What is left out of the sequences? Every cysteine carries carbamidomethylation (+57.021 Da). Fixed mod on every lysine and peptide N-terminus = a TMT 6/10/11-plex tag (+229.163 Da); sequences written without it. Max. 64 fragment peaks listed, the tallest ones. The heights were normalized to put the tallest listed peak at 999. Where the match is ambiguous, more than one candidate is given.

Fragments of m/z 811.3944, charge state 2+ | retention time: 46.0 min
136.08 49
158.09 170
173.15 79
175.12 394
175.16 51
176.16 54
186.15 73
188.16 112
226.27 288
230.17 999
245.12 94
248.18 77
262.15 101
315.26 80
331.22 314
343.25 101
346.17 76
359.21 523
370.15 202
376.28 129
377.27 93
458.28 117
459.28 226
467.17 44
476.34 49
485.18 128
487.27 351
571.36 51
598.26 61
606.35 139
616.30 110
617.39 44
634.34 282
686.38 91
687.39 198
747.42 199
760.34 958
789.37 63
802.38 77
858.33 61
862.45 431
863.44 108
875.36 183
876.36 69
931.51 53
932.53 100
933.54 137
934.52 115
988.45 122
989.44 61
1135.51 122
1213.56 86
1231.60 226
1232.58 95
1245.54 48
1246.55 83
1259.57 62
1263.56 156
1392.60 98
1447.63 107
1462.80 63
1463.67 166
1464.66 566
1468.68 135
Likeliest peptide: EQFLDGD[Dehydrated]GWTSR
Estimated confidence: tentative, 55%
Could also be: EQFLDGDGWT[Dehydrated]SR - doubtful, 30%
Annotation (best match):
| m/z | ion |
|---|---|
| 158.09 | y1-NH3 |
| 175.12 | y1 |
| 230.17 | intact tag |
| 245.12 | y2-NH3 |
| 262.15 | y2 |
| 331.22 | a1 |
| 346.17 | y3-NH3 |
| 359.21 | b1 |
| 459.28 | a2 |
| 487.27 | b2 |
| 606.35 | a3 |
| 634.34 | b3 |
| 747.42 | b4 |
| 760.34 | y7 |
| 802.38 | p-H2O²⁺ |
| 858.33 | y8-NH3 |
| 862.45 | b5 |
| 875.36 | y8 |
| 988.45 | y9 |
| 1135.51 | y10 |
| 1246.55 | y11-NH3 |
| 1263.56 | y11 |

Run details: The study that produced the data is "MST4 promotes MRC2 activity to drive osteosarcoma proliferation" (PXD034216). The origin of the sample is Homo sapiens. Sample details: strain: SaOS-2; material: osteosarcoma cells; tmt mix: MST4 overexpression and empty vector control, three replicates each. enzyme=trypsin. The spectra come from Orbitrap Fusion, and fragmentation was by HCD.